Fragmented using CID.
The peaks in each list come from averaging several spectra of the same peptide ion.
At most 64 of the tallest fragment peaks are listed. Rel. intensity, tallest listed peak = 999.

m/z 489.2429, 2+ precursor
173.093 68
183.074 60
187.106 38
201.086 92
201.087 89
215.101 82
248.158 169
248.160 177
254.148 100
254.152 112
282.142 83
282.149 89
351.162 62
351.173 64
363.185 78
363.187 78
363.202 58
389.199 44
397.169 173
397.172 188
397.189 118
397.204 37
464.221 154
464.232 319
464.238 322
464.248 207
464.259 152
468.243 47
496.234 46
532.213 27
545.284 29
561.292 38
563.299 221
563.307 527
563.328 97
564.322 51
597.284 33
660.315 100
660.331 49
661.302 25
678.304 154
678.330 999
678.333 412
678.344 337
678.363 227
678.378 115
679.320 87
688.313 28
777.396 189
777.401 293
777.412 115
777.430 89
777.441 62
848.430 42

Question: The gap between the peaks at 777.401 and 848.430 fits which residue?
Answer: A gap of 71.029 fits alanine (A), residue mass 71.037.

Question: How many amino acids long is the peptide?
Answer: Residue count: 9.

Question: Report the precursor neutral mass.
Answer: 976.471 Da, i.e. (m/z − 1.00728) × 2.

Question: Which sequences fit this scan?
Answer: EAVDVTDTK (confident)

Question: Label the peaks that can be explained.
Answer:
| m/z | ion |
|---|---|
| 173.093 | a2+ |
| 183.074 | b2-H2O+ |
| 187.106 | internal-VD-CO |
| 201.087 | b2+ |
| 215.101 | internal-VD |
| 248.160 | y2+ |
| 282.142 | b3-H2O+ |
| 282.149 | y5++ |
| 363.187 | y3+ |
| 389.199 | y7++ |
| 397.172 | b4-H2O+ |
| 464.238 | y4+ |
| 496.234 | b5-H2O+ |
| 545.284 | y5-H2O+ |
| 563.307 | y5+ |
| 597.284 | b6-H2O+ |
| 660.315 | y6-H2O+ |
| 661.302 | y6-NH3+ |
| 678.330 | y6+ |
| 777.401 | y7+ |
| 848.430 | y8+ |

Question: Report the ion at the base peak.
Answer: Peak m/z 678.330 -> y6+: the last 6 residues (DVTDTK), charge 1+.

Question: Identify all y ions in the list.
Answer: y2, y3, y4, y5, y6, y7 and y8.

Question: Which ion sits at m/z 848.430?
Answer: The annotation at m/z 848.430 is y8+, which stands for the last 8 residues (AVDVTDTK), charge 1+.

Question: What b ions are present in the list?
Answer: b2.